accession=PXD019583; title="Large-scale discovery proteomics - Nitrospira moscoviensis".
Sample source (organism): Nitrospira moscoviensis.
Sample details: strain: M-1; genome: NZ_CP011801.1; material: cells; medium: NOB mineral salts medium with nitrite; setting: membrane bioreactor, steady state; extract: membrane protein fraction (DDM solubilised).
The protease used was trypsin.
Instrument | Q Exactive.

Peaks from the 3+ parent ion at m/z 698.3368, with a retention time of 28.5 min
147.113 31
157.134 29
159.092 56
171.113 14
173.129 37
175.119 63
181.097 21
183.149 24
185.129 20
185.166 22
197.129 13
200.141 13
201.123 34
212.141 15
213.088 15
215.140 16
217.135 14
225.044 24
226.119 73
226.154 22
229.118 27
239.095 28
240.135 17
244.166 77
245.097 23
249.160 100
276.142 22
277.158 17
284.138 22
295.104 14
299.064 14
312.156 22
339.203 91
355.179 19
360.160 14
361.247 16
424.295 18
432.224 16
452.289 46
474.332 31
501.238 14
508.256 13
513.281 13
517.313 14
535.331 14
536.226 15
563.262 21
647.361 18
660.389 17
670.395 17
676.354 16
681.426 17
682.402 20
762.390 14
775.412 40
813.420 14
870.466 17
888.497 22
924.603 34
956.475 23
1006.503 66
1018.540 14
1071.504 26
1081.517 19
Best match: YLM(+15.99)KPM(+15.99)YQPFDNSWLK
P(correct): 0.90
Modifications: oxidation on M3 and oxidation on M6 | Elemental formula: C98H141N21O26S2 | Share of listed intensity explained: 19% | Cleavages seen: 5 of 15 | Source protein: Putative Quinol-cytochrome c reductase, FeS subunit, modulated with PRC-barrel (Modular protein) (NITMOv2_0734, A0A0K2G8A8) | Observed mass: 2091.989 Da | Order not shown by the fragments: Y1-L2, M3-Q8, P9-F10, N12-L15
Ions assigned:
147.113 31 y1
157.134 29 none
159.092 56 imm W
171.113 14 none
173.129 37 none
175.119 63 none
181.097 21 none
183.149 24 none
185.129 20 none
185.166 22 none
197.129 13 none
200.141 13 none
201.123 34 none
212.141 15 none
213.088 15 none
215.140 16 none
217.135 14 none
225.044 24 none
226.119 73 none
226.154 22 none
229.118 27 none
239.095 28 none
240.135 17 none
244.166 77 none
245.097 23 none
249.160 100 a2
276.142 22 none
277.158 17 b2
284.138 22 none
295.104 14 none
299.064 14 none
312.156 22 none
339.203 91 none
355.179 19 none
360.160 14 none
361.247 16 none
424.295 18 none
432.224 16 none
452.289 46 none
474.332 31 none
501.238 14 none
508.256 13 none
513.281 13 none
517.313 14 none
535.331 14 none
536.226 15 none
563.262 21 none
647.361 18 y5
660.389 17 none
670.395 17 none
676.354 16 none
681.426 17 none
682.402 20 none
762.390 14 y6
775.412 40 none
813.420 14 none
870.466 17 none
888.497 22 none
924.603 34 none
956.475 23 y15-18^2
1006.503 66 y8
1018.540 14 none
1071.504 26 none
1081.517 19 none